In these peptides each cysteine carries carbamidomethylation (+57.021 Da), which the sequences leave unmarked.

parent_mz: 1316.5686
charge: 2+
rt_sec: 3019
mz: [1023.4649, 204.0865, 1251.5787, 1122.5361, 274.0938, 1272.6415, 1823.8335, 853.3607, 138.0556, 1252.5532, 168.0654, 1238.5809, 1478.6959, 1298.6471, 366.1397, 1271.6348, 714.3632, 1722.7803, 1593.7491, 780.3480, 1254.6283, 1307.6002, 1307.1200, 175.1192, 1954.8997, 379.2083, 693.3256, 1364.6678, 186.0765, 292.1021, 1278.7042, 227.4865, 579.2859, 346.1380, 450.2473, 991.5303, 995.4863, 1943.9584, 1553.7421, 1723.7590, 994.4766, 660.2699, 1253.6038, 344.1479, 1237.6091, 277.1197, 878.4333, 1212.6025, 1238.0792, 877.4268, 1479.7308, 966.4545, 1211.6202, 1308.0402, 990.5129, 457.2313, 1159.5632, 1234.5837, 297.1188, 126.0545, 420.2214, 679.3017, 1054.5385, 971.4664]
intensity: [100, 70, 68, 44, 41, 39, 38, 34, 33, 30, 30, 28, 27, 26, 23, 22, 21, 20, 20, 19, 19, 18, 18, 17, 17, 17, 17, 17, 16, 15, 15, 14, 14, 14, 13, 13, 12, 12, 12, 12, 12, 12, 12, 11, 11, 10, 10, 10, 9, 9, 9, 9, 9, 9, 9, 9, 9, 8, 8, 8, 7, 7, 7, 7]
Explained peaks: y1 175.1192; FE internal 277.1197; b3-H2O 346.1380; y3 379.2083; y4 450.2473; y5 579.2859; b6-H2O 660.2699; y6 693.3256; y7 853.3607; y8 966.4545; y9 1023.4649; y10 1122.5361; y11 1251.5787; p-NH3(2+) 1308.0402; y12 1364.6678; y13 1478.6959; y14 1593.7491; y15 1722.7803; y16 1823.8335; y17 1954.8997
ID: ESFEGQMTEDNIEVGICNEAGFR
Match probability: 99%
Next best: none close
Modifications: only the fixed ones
Formula: C109H166N30O42S2
Mass error: +0.3 ppm
Intensity explained: 41%
Bonds covered: 16 of 22
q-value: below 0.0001

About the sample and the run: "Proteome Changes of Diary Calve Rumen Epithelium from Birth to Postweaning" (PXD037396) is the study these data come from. Taxon: Bos taurus. The sample: strain: Holstein; material: rumen epithelium. The enzyme used for digestion was trypsin. Fragment spectra were generated by HCD and measured on Q Exactive HF.